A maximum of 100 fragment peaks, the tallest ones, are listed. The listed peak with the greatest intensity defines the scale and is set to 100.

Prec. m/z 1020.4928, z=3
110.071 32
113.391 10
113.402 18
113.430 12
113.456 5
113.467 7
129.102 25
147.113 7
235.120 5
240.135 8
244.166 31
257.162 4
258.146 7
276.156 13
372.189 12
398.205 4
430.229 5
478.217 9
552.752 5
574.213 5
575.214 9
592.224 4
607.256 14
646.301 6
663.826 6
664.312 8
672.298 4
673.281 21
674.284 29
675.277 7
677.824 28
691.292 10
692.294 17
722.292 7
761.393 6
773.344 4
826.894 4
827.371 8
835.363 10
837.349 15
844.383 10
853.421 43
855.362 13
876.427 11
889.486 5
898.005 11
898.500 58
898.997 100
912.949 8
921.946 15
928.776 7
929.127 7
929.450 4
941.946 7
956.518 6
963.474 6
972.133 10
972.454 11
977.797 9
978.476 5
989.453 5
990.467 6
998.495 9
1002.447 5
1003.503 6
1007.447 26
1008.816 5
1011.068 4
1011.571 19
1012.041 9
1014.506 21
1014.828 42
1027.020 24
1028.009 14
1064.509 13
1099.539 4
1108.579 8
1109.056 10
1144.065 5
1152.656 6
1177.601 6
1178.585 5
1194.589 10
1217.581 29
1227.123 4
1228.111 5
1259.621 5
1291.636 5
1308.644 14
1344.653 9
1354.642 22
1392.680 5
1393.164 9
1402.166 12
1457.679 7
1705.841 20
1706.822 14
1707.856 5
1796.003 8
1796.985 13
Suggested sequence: KQDGNETAYPIHPSNVMITKLDESDEK
Estimated confidence: high, 99%
Other candidates: nothing close
PTMs: none | Calculated mass: 3058.4553 Da | Precursor mass error: +0.4 ppm | Intensity explained: 50% | Cleavages seen: 21 of 26 | Protein: Large ribosomal subunit protein uL24 (rpl24, Q6LXE2) | Location: 86-112 | Order not shown by the fragments: G4-E6, P13-N15, S24-D25
Assigned peaks: 147.113 (y1) | 276.156 (y2) | 478.217 (y4) | 607.256 (y5) | 722.292 (y6) | 835.363 (y7) | 963.474 (y8) | 1064.509 (y9) | 1177.601 (y10) | 1308.644 (y11) | 1705.841 (y15) | 853.421 (y15++) | 921.946 (y16++) | 1027.020 (y18++) | 1144.065 (y20++) | 1194.589 (y21++) | 1344.653 (y24++) | 1402.166 (y25++) | 977.797 (y26+++) | 257.162 (b2) | 372.189 (b3) | 672.298 (b6) | 773.344 (b7) | 844.383 (b8) | 1007.447 (b9) | 552.752 (b10++) | 1217.581 (b11) | 1354.642 (b12) | 677.824 (b12++) | 826.894 (b15++) | 876.427 (b16++) | 941.946 (b17++) | 998.495 (b18++) | 1227.123 (b22++) | 1291.636 (b23++) | 1392.680 (b25++) | 129.102 (y1-H2O) | 258.146 (y2-H2O) | 646.301 (y11-NH3++) | 912.949 (y16-H2O++) | 1099.539 (y19-H2O++) | 1393.164 (y25-H2O++) | 1457.679 (y26-NH3++) | 240.135 (b2-NH3) | 1014.506 (p-H2O+++) | 1014.828 (p-NH3+++) | 235.120 (internal-HP) | 398.205 (internal-PSNV) | 110.071 (imm. H)

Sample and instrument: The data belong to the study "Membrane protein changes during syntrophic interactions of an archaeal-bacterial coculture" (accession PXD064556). The study covers Nitratidesulfovibrio vulgaris str. Hildenborough and Methanococcus maripaludis S2. The sample: treatment: monoculture; material: whole cells; medium: CCMA medium, anaerobic, 37 °C; time: stationary phase. Proteins were subjected to digestion with trypsin. MS2 spectra: HCD, acquired on Orbitrap Exploris 480.